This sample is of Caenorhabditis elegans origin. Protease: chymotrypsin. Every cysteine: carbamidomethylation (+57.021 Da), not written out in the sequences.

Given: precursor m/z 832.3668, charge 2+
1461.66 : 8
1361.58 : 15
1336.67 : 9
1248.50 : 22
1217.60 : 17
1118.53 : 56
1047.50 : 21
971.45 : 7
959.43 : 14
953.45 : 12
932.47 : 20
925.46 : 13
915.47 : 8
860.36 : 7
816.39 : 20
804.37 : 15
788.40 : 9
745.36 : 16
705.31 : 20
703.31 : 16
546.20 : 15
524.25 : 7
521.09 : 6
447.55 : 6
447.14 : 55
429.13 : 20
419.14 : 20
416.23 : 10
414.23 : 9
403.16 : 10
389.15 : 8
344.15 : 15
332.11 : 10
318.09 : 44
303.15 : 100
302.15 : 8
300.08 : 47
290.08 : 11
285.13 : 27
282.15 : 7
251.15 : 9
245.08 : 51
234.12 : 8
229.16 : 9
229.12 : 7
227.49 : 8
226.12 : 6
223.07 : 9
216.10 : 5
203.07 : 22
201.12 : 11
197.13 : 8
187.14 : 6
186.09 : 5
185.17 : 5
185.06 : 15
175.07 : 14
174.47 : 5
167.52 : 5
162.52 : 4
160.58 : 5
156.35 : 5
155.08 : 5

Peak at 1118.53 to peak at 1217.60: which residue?
The distance between the peaks is 99.07, which fits the residue mass of valine (V), 99.07.

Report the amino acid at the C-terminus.
It is phenylalanine (F).

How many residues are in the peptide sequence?
Its length is 14 residues.

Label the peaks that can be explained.
y2 at 303.15, y3 at 416.23, y5 at 705.31, y6 at 804.37, y7 at 932.47, y8 at 1047.50, y8^2 at 524.25, y9 at 1118.53, y10 at 1217.60, y12 at 1461.66, b2 at 203.07, b3 at 318.09, b4 at 447.14, b5 at 546.20, b8 at 860.36, b9 at 959.43, b11 at 1248.50, b12 at 1361.58, y2-18 at 285.13, b2-18 at 185.06, b3-18 at 300.08, b4-18 at 429.13, a2 at 175.07, a4 at 419.14, internal EV-28 at 201.12, internal EV at 229.12, internal DE at 245.08, internal IH at 251.15, internal CE at 290.08, internal SDE at 332.11, internal DEV at 344.15, internal VCE at 389.15, internal CEI at 403.16, internal VADK at 414.23

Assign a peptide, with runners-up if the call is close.
1. DSDEVADKVCEIHF | firm, 99%

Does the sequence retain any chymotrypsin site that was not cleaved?
None present.

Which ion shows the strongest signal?
Ion: y2. m/z: 303.15. Corresponds to the last 2 residues (HF), charge 1+.

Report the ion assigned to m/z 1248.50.
m/z: 1248.50 | Ion: b11 | Description: the first 11 residues (DSDEVADKVCE), charge 1+